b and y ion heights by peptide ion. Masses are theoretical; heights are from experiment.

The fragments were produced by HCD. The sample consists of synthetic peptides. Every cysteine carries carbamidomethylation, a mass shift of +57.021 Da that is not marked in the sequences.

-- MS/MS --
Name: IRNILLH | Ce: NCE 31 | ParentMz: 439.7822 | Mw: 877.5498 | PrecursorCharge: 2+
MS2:
(156.077 1.00) (y1)
(249.163 0.01) (b4^2)
(269.161 0.12) (y2)
(270.192 0.03) (b2)
(383.240 0.01) (y6^2)
(384.235 0.04) (b3)
(497.319 0.19) (b4)
(610.404 0.43) (b5)
(723.488 0.40) (b6)

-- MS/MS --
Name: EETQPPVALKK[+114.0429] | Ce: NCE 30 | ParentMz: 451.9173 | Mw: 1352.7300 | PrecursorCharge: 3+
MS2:
(259.092 0.10) (b2)
(261.156 0.10) (y1)
(360.140 0.01) (b3)
(385.250 0.30) (y6^2)
(389.251 0.14) (y2)
(433.777 1.00) (y7^2)
(488.199 0.09) (b4)
(502.335 0.11) (y3)
(573.372 0.33) (y4)
(585.251 0.07) (b5)
(672.440 0.13) (y5)
(682.304 0.02) (b6)
(769.493 0.28) (y6)
(866.546 0.12) (y7)

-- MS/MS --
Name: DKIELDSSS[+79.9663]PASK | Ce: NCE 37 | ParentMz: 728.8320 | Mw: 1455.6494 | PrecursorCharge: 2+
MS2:
(147.113 0.24) (y1)
(234.145 0.45) (y2)
(244.129 0.70) (b2)
(305.182 0.07) (y3)
(357.213 0.55) (b3)
(402.235 1.00) (y4)
(486.256 0.15) (b4)
(671.319 0.05) (y12^2)
(858.324 0.12) (y8)

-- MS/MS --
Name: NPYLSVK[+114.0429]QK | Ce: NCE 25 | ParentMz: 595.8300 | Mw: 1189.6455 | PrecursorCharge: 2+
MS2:
(147.113 0.10) (y1)
(212.103 0.17) (b2)
(275.171 0.09) (y2)
(375.166 0.39) (b3)
(488.250 0.20) (b4)
(490.282 0.21) (y7^2)
(517.309 0.18) (y3)
(538.809 0.83) (y8^2)
(575.282 0.07) (b5)
(616.378 0.17) (y4)
(703.410 1.00) (y5)
(816.494 0.65) (y6)
(916.489 0.04) (b7)
(979.557 0.35) (y7)
(1044.547 0.04) (b8)
(1076.610 0.03) (y8)

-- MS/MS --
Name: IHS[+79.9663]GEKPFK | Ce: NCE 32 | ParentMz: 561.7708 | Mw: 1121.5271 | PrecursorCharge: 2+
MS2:
(147.113 0.45) (y1)
(251.150 0.96) (b2)
(294.181 0.15) (y2)
(391.234 0.52) (y3)
(415.184 0.06) (b7^2)
(505.229 1.00) (y8^2)
(519.329 0.18) (y4)
(604.213 0.13) (b5)
(705.393 0.25) (y6)
(732.308 0.12) (b6)
(872.391 0.44) (y7)

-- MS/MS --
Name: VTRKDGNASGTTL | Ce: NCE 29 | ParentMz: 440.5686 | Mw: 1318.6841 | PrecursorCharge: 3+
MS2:
(132.102 1.00) (y1)
(201.123 0.05) (b2)
(233.150 0.28) (y2)
(300.677 0.02) (b5^2)
(329.188 0.01) (b6^2)
(357.224 0.04) (b3)
(386.209 0.02) (b7^2)
(421.728 0.07) (b8^2)
(465.244 0.10) (b9^2)
(478.251 0.02) (y5)
(493.754 0.22) (b10^2)
(544.278 0.25) (b11^2)
(594.802 0.18) (b12^2)
(600.346 0.03) (b5)
(657.368 0.02) (b6)
(771.411 0.05) (b7)
(842.448 0.08) (b8)
(929.480 0.04) (b9)
(986.501 0.05) (b10)
(1087.549 0.02) (b11)

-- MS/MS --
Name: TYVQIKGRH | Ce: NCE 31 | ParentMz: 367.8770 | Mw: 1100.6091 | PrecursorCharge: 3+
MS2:
(156.077 0.16) (y1)
(249.151 0.05) (y4^2)
(265.118 0.15) (b2)
(305.693 0.09) (y5^2)
(364.187 0.02) (b3)
(369.199 0.44) (y3)
(369.722 0.25) (y6^2)
(419.256 1.00) (y7^2)
(497.294 0.74) (y4)
(500.788 0.39) (y8^2)
(610.378 1.00) (y5)
(738.437 0.43) (y6)
(837.505 0.04) (y7)

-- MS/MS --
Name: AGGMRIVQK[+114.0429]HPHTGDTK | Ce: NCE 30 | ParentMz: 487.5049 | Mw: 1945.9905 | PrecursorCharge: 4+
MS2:
(129.066 0.12) (b2)
(147.113 0.08) (y1)
(186.087 0.02) (b3)
(248.160 0.55) (y2)
(378.188 0.09) (y7^2)
(420.209 0.01) (y4)
(446.717 0.02) (y8^2)
(473.229 0.03) (b5)
(521.257 0.04) (y5)
(528.293 0.01) (b9^2)
(567.286 0.24) (b15^3)
(567.786 0.04) (y9^2)
(586.313 0.06) (b6)
(587.977 0.06) (y14^3)
(596.822 0.04) (b10^2)
(606.985 0.41) (y15^3)
(625.992 1.00) (y16^3)
(631.815 0.02) (y10^2)
(658.315 0.02) (y6)
(681.350 0.02) (y11^2)
(685.381 0.03) (b7)
(713.878 0.03) (b12^2)
(737.892 0.01) (y12^2)
(755.368 0.16) (y7)
(813.440 0.01) (b8)

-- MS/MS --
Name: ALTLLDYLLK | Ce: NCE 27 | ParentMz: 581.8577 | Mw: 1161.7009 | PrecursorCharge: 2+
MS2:
(147.113 0.08) (y1)
(185.128 0.47) (b2)
(260.197 0.08) (y2)
(286.176 0.26) (b3)
(373.281 0.04) (y3)
(399.260 0.06) (b4)
(439.273 0.03) (y7^2)
(489.797 0.08) (y8^2)
(512.344 0.02) (b5)
(536.344 0.11) (y4)
(546.339 0.01) (y9^2)
(651.371 0.30) (y5)
(764.455 0.89) (y6)
(877.539 0.41) (y7)
(978.587 1.00) (y8)
(1091.671 0.01) (y9)

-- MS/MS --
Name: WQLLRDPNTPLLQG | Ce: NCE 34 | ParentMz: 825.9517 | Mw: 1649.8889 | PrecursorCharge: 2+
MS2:
(159.095 1.00) (immonium W)
(204.098 0.60) (y2)
(315.145 0.84) (b2)
(317.182 0.42) (y3)
(428.229 0.30) (b3)
(430.266 0.02) (y4)
(455.251 0.02) (b7^2)
(512.272 0.11) (b8^2)
(527.319 0.53) (y5)
(562.796 0.31) (b9^2)
(611.322 0.23) (b10^2)
(628.366 0.03) (y6)
(667.864 0.12) (b11^2)
(697.414 0.28) (b5)
(724.406 0.04) (b12^2)
(812.441 0.74) (b6)
(839.462 0.04) (y8)
(909.494 0.06) (b7)
(1023.537 0.43) (b8)
(1110.590 0.16) (y10)
(1124.585 0.91) (b9)
(1221.637 0.03) (b10)
(1223.674 0.17) (y11)
(1334.722 0.51) (b11)
(1336.758 0.34) (y12)
(1447.806 0.39) (b12)
(1464.817 0.03) (y13)

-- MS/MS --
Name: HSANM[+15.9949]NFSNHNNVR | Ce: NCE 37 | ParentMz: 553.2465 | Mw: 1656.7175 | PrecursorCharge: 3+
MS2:
(175.119 0.35) (y1)
(225.098 0.58) (b2)
(274.187 0.12) (y2)
(279.110 0.18) (b5^2)
(296.135 0.12) (b3)
(320.170 0.27) (y5^2)
(377.191 0.13) (y6^2)
(388.230 0.25) (y3)
(410.178 0.32) (b4)
(420.707 0.06) (y7^2)
(453.182 0.05) (b8^2)
(494.241 0.11) (y8^2)
(502.273 0.71) (y4)
(551.263 0.07) (y9^2)
(557.214 0.20) (b5)
(639.332 0.57) (y5)
(671.257 0.28) (b6)
(717.321 0.05) (y12^2)
(753.375 0.52) (y6)
(760.837 0.03) (y13^2)
(818.325 0.04) (b7)
(840.407 1.00) (y7)
(987.476 0.25) (y8)
(1019.400 0.03) (b9)
(1101.518 0.19) (y9)

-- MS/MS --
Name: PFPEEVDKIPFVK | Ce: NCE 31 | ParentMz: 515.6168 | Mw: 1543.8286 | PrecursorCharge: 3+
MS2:
(147.113 0.14) (y1)
(197.128 0.01) (y3^2)
(245.128 0.21) (b2)
(246.181 0.05) (y2)
(393.250 0.02) (y3)
(423.758 0.01) (y7^2)
(490.302 0.25) (y4)
(528.274 0.03) (b9^2)
(537.813 0.05) (y9^2)
(600.266 0.03) (b5)
(602.335 0.05) (y10^2)
(603.386 0.04) (y5)
(650.861 1.00) (y11^2)
(699.335 0.03) (b6)
(724.395 0.19) (y12^2)
(731.481 0.04) (y6)
(846.508 0.09) (y7)
(945.577 0.05) (y8)
(1055.541 0.02) (b9)
(1074.619 0.06) (y9)
(1203.662 0.03) (y10)

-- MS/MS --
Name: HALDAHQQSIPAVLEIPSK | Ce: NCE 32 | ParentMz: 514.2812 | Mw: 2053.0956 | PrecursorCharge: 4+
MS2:
(147.113 0.22) (y1)
(209.103 0.13) (b2)
(219.111 0.04) (b4^2)
(234.145 0.13) (y2)
(331.198 1.00) (y3)
(343.708 0.08) (y6^2)
(387.188 0.09) (b7^2)
(437.214 0.11) (b4)
(444.282 0.28) (y4)
(451.217 0.33) (b8^2)
(477.287 0.05) (y9^2)
(494.733 0.61) (b9^2)
(551.275 0.48) (b10^2)
(573.324 0.36) (y5)
(599.802 0.18) (b11^2)
(635.320 0.46) (b12^2)
(645.310 0.06) (b6)
(684.855 0.13) (b13^2)
(686.408 0.49) (y6)
(773.369 0.04) (b7)
(785.477 0.12) (y7)
(856.514 0.08) (y8)
(901.427 0.05) (b8)
(953.567 0.05) (y9)
(988.460 0.04) (b9)
(1101.544 0.12) (b10)

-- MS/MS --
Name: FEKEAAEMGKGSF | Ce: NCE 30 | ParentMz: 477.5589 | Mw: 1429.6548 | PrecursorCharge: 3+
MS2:
(104.051 0.25) (immonium M)
(166.086 0.66) (y1)
(253.118 0.04) (y2)
(277.118 0.24) (b2)
(303.150 0.09) (b5^2)
(310.140 0.04) (y3)
(313.652 0.08) (y6^2)
(338.669 0.10) (b6^2)
(403.190 0.05) (b7^2)
(405.213 0.04) (b3)
(438.235 0.19) (y4)
(495.256 1.00) (y5)
(534.256 0.11) (b4)
(561.268 0.02) (b10^2)
(577.779 0.17) (y11^2)
(605.293 0.26) (b5)
(626.297 0.67) (y6)
(633.295 0.14) (b12^2)
(642.300 0.12) (y12^2)
(676.330 0.31) (b6)
(755.339 0.17) (y7)
(805.373 0.19) (b7)
(826.376 0.05) (y8)
(897.413 0.05) (y9)
(1026.456 0.04) (y10)